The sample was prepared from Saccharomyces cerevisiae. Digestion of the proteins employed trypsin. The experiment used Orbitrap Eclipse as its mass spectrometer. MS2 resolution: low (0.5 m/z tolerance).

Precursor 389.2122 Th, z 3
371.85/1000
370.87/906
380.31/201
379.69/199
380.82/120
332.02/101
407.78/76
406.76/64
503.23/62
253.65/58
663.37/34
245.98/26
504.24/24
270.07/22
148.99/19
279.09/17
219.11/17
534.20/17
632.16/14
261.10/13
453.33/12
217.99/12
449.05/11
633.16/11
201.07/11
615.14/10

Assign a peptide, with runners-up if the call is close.
LRTYEELNK
How sure: 0.99

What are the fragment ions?
b2 270.07 | b5++ 332.02 | y4 503.23 | y4 13C 504.24 | b4 534.20 | b5 663.37